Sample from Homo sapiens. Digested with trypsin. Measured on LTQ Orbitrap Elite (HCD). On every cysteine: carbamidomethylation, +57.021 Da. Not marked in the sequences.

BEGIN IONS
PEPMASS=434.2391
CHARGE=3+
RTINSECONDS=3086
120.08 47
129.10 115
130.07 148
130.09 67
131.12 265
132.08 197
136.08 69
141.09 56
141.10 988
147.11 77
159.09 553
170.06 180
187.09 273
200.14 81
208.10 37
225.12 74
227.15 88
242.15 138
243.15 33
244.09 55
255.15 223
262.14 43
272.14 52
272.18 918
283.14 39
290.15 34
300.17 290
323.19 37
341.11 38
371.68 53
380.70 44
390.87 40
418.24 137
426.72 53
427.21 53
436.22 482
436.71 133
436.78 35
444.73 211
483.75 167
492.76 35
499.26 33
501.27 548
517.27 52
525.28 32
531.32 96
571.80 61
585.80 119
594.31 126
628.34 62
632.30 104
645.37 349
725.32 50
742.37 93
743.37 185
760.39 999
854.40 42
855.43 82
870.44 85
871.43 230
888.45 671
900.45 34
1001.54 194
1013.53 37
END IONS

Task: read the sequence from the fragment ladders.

Precursor m/z = 434.2391, charge = 3+, neutral mass = 1299.695 Da.

The y ladder begins at 19.018 (water plus a proton) and is read from the C-terminus:
y1 147.11: +128.09 = K
y2 262.14: +115.03 = D
y3 418.24: +156.10 = R
y4 531.32: +113.08 = L/I
y5 645.37: +114.05 = N
y6 760.39: +115.02 = D
y7 888.45: +128.06 = Q
y8 1001.54: +113.09 = L/I
Step from the final y ion to the whole peptide (MH+): 299.16 = a gap that fits L/I + W (order open)

That gives <gap 299.16>LQDNLRDK; these steps do not settle the rest. Mass does not tell L from I, so L stands for either.

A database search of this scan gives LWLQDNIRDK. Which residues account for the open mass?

299.16: LW, 299.163 by calculation
Total: 1299.694 Da calculated, 1299.695 Da from the precursor.

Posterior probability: 99%
Labelled peaks: 129.10 y1-H2O, 130.09 y1-NH3, 147.11 y1, 159.09 imm W, 242.15 LQ internal, 244.09 QD internal, 262.14 y2, 272.18 a2, 300.17 b2, 323.19 y5++, 380.70 y6++, 418.24 y3, 436.22 y7-NH3++, 444.73 y7++, 492.76 y8-NH3++, 499.26 DNIR internal, 501.27 y8++, 531.32 y4, 585.80 y9-NH3++, 594.31 y9++, 628.34 y5-NH3, 645.37 y5, 743.37 y6-NH3, 760.39 y6, 870.44 y7-H2O, 871.43 y7-NH3, 888.45 y7, 1001.54 y8